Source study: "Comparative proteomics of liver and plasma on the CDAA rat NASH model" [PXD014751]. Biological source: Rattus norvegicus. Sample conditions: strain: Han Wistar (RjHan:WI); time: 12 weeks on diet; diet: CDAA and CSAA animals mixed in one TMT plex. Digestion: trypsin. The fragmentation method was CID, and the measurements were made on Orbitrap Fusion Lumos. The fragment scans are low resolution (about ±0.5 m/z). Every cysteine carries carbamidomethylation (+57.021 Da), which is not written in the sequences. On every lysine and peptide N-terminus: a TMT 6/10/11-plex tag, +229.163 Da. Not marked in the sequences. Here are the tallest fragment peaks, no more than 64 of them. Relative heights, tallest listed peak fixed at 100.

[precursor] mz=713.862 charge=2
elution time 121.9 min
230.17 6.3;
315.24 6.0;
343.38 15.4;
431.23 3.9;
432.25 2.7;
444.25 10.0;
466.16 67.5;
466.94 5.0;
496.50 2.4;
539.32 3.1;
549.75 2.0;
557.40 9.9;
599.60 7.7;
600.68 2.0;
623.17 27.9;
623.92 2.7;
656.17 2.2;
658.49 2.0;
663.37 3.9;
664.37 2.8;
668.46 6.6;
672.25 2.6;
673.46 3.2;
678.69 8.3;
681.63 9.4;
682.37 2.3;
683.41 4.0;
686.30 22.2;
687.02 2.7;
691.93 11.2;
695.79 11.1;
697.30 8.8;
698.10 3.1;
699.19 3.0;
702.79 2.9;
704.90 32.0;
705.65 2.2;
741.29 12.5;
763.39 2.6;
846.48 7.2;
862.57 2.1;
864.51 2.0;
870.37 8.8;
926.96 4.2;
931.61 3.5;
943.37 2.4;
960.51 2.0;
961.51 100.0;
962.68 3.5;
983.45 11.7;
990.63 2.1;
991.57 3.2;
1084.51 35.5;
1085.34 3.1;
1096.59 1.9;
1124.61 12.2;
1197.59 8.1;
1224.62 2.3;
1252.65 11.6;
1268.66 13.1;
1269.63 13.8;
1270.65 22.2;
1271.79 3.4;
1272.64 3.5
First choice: LTLECDYQR (near certain)
Calculated mass: 1425.7125 Da
Explained intensity: 62%
Bond coverage: 8 of 8
Source protein: Atypical kinase COQ8A, mitochondrial (Coq8a, Q5BJQ0)
Precursor neutral mass: 1425.709 Da
Termini: one end was not made by the enzyme
Interpreted peaks: y3 (466.16), y5 (741.29), y6 (870.37), y7 (983.45), y8 (1084.51), b1 (343.38), b2 (444.25), b3 (557.40), b4 (686.30), b5 (846.48), b6 (961.51), b7 (1124.61), b8 (1252.65), b3-H2O (539.32), b4-H2O (668.46), a1 (315.24), a4 (658.49), a7 (1096.59), a8 (1224.62), p-H2O++ (704.90), b6 M+1 (962.68), y8 M+1 (1085.34)